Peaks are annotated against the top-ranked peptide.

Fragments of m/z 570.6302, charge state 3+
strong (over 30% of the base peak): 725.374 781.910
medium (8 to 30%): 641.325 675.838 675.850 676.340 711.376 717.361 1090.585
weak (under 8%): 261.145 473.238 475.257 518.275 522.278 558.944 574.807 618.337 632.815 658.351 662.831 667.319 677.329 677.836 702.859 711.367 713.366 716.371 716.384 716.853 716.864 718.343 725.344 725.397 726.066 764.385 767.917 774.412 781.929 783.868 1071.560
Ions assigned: y2 at 261.15, b4 at 473.24, b6 at 641.33, b13-NH3++ at 667.32, b13++ at 675.84, b13++ M+1 at 676.34, b14-H2O++ at 716.37, b14-NH3++ at 716.85, b14++ at 725.37, b15++ at 781.91
Ranked matches:
  KTQDPAKAPNSPDVLE, probable
PTMs: none
Chemical formula: C73H120N20O27

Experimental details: The material is from Mus musculus. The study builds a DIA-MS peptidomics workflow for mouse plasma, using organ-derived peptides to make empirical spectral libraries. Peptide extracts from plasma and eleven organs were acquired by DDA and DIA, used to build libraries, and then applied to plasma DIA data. Digestion enzyme: none used. The instrument used was timsTOF HT.